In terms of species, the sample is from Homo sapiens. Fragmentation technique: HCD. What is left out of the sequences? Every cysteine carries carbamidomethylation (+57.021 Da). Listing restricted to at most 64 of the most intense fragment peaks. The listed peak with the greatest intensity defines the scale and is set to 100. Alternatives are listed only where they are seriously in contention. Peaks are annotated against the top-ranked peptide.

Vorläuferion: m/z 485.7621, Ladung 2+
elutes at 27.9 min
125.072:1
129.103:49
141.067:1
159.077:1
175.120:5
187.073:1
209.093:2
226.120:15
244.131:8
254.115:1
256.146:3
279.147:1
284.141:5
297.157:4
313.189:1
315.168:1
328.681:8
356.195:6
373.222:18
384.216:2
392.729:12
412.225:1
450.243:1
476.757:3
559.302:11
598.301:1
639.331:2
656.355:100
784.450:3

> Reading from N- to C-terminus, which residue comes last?
It is arginine (R).

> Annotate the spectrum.
- y1 +R, 175.120
- y3 +PT, 373.222
- y4 +W, 559.302
- y5 +P, 656.355
- y5++, 328.681
- y6 +K, 784.450
- y6++, 392.729
- y7++ +D, 450.243
- b2 +AD, 187.073
- b3 +K, 315.168
- b4 +P, 412.225
- b5 +W, 598.301
- y3-NH3, 356.195
- y5-NH3, 639.331
- y6-NH3++, 384.216
- b3-H2O, 297.157
- a2, 159.077
- precursor-H2O++, 476.757
- DK internal, 244.131
- PW-CO internal, 256.146
- PW internal, 284.141

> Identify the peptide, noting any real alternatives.
ADKPWPTR [0.99]

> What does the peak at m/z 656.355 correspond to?
The peak at m/z 656.355 is y5: the last 5 residues (PWPTR), charge 1+.